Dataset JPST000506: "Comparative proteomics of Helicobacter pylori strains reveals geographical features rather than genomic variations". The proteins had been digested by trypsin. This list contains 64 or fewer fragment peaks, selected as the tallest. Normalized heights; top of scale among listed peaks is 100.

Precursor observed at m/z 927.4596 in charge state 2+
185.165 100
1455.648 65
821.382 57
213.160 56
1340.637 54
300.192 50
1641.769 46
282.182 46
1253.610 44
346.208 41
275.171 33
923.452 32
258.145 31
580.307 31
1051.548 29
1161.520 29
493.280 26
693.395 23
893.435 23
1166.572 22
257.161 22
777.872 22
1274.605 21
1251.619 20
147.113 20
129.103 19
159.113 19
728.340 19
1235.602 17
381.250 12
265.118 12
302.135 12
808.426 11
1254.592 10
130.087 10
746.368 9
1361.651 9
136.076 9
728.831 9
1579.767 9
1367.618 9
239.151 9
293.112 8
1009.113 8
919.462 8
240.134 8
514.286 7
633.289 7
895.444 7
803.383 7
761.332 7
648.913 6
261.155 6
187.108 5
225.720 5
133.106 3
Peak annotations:
m/z 147.113: y1 +K
m/z 275.171: y2 +Q
m/z 346.208: y3 +A
m/z 493.280: y4 +F
m/z 580.307: y5 +S
m/z 693.395: y6 +L
m/z 808.426: y7 +D
m/z 923.452: y8 +D
m/z 1051.548: y9 +K
m/z 1166.572: y10 +D
m/z 1253.610: y11 +S
m/z 1340.637: y12 +S
m/z 1455.648: y13 +D
m/z 728.340: y13²⁺
m/z 777.872: y14²⁺ +V
m/z 1641.769: y15 +S
m/z 821.382: y15²⁺
m/z 213.160: b2 +VI
m/z 300.192: b3 +S
m/z 514.286: b5 +VD
m/z 803.383: b8 +SSD
m/z 1161.520: b11 +KDD
m/z 1274.605: b12 +L
m/z 1361.651: b13 +S
m/z 1579.767: b15 +FA
m/z 129.103: y1-H2O
m/z 130.087: y1-NH3
m/z 257.161: y2-H2O
m/z 258.145: y2-NH3
m/z 1235.602: y11-H2O
m/z 282.182: b3-H2O
m/z 381.250: b4-H2O
m/z 185.165: a2
m/z 159.113: internal-SV-CO
m/z 187.108: internal-SV
m/z 302.135: internal-SVD
Hits:
1. VISVDSSDKDDLSFAQK (0.99)
Modified residues: none; Elemental formula: C79H128N20O31; Monoisotopic mass: 1852.9054 Da; Mass error: -0.4 ppm; Share of listed intensity explained: 85%; Protein's organism: Helicobacter pylori; Neutral mass: 1852.905 Da; Residues the ladder does not order: V1-I2